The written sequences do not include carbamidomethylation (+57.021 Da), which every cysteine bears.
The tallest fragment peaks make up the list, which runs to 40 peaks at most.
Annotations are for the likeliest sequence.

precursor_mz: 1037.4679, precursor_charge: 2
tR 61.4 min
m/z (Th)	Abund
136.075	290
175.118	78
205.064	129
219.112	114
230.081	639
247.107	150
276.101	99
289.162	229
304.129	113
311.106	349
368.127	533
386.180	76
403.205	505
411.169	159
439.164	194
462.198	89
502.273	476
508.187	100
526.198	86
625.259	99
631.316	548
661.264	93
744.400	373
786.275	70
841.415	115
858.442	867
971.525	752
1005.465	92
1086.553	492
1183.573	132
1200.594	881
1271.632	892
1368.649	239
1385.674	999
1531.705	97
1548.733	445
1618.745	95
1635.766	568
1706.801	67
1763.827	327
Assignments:
m/z 175.118: y1
m/z 289.162: y3
m/z 403.205: y4
m/z 502.273: y5
m/z 631.316: y6
m/z 744.400: y7
m/z 858.442: y8
m/z 971.525: y9
m/z 1086.553: y10
m/z 1200.594: y11
m/z 1271.632: y12
m/z 1385.674: y13
m/z 1548.733: y14
m/z 1635.766: y15
m/z 1706.801: y16
m/z 1763.827: y17
m/z 311.106: b2
m/z 368.127: b3
m/z 439.164: b4
m/z 526.198: b5
m/z 386.180: y4-NH3
m/z 841.415: y8-NH3
m/z 1183.573: y11-NH3
m/z 1368.649: y13-NH3
m/z 1531.705: y14-NH3
m/z 1618.745: y15-NH3
m/z 247.107: b2-CH4SO
m/z 304.129: b3-CH4SO
m/z 462.198: b5-CH4SO
m/z 508.187: b5-H2O
m/z 625.259: b6-CH4SO
m/z 786.275: b7-NH3
m/z 411.169: a4
m/z 1005.465: precursor-CH4SO 2+
m/z 205.064: int. M[Oxidation]G
m/z 276.101: int. M[Oxidation]GA
m/z 136.075: Y immonium
Match: YM[Oxidation]GASYNANDINLEVNGGR (prob. 0.99)
Mods: oxidation on M2
Formula: C86H132N26O32S
Share of listed intensity explained: 93%
Bonds covered: 16 of 18
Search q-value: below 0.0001
Taxon: Pisum sativum
Observed mass: 2072.921 Da

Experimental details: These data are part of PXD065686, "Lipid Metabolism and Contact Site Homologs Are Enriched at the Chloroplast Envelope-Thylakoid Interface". organism=Lathyrus oleraceus. Recorded for this sample: material: chloroplast membrane fraction; extract: sucrose gradient membrane fraction, in-gel tryptic digest. Proteolytic enzyme: trypsin. Instrument | Orbitrap Eclipse.